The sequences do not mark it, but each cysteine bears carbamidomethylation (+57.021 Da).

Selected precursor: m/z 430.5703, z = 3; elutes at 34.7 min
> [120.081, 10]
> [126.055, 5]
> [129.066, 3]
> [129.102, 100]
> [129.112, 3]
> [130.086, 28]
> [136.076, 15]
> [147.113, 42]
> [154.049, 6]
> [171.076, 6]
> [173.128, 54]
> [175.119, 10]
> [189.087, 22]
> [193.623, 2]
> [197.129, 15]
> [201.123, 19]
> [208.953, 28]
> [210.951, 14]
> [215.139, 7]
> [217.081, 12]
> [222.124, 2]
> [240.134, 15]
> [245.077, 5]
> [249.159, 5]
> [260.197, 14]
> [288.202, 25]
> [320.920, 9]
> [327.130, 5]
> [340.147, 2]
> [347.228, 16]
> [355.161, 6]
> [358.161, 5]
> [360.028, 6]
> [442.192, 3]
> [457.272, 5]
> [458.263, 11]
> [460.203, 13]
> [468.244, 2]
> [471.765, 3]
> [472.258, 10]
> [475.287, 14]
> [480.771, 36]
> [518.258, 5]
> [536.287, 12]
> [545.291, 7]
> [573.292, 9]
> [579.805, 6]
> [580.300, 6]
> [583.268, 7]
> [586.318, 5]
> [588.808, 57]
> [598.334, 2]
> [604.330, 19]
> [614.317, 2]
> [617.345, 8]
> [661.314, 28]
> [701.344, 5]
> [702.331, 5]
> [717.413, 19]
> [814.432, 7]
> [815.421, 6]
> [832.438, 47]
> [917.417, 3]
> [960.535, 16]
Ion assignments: {"y1-H2O": 129.102, "y1-NH3": 130.086, "y1": 147.113, "a2": 173.128, "internal SQ[+0.9840]-CO": 189.087, "b2": 201.123, "internal SQ[+0.9840]": 217.081, "y2": 260.197, "internal DIE-H2O": 340.147, "y3": 347.228, "internal DIE": 358.161, "y4-H2O": 457.272, "b4": 458.263, "internal SQ[+0.9840]KD": 460.203, "y8-H2O++": 471.765, "y8-NH3++": 472.258, "y4": 475.287, "y8++": 480.771, "y9-H2O++": 536.287, "y9++": 545.291, "b5": 573.292, "y10-H2O++": 579.805, "y10-NH3++": 580.300, "y5-H2O": 586.318, "y10++": 588.808, "y5": 604.330, "y6": 717.413, "y7-H2O": 814.432, "b7": 815.421, "y7": 832.438, "y8": 960.535}
Hits: {"ISQ[+0.9840]KDIEQSIK": "99%"}
Elemental formula: C55H96N14O21; Monoisotopic mass: 1288.6874 Da; Precursor error: +1.3 ppm; Bond coverage: 10 of 10; Order not shown by the fragments: none

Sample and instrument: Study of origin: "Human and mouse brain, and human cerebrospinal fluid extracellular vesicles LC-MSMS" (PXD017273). Species in the dataset: Homo sapiens and Mus musculus. The study develops and quality-controls protocols for separating extracellular vesicles from human and mouse brain tissue and from human cerebrospinal fluid, characterising them biophysically and by proteomics. This deposited run covers the proteome of extracellular vesicles isolated from human cerebrospinal fluid. Sample details: material: cerebrospinal fluid extracellular vesicles; extract: phosphatidylserine affinity capture (MagCapture), in-gel digestion. Proteins were subjected to digestion with trypsin. Tandem mass spectra were obtained on Q Exactive HF by means of HCD fragmentation.